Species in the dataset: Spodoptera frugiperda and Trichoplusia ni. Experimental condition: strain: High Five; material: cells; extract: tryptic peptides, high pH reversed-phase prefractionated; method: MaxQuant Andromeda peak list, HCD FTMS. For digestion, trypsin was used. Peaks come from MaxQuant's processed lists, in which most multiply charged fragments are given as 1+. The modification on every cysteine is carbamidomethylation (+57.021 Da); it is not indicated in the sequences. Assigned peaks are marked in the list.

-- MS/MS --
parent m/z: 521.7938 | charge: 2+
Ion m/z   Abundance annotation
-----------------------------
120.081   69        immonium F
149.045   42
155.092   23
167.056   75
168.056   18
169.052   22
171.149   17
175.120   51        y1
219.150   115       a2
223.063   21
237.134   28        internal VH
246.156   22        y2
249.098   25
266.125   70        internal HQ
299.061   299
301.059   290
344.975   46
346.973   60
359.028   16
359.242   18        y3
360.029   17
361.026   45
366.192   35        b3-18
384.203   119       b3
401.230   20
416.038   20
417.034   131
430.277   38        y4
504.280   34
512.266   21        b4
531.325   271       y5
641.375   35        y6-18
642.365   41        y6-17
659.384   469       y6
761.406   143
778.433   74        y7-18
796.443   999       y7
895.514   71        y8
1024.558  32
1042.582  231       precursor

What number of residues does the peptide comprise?
Length: 9 residues.

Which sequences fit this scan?
* FVHQTAIAR [very high]

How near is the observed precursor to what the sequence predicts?
The m/z should be 521.7933 in theory, so the error is +1.0 ppm.

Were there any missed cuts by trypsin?
None were missed.

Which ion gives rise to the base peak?
The peak at m/z 796.443 is the ion y7, which here means the last 7 residues (HQTAIAR), charge 1+.

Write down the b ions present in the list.
b3 and b4.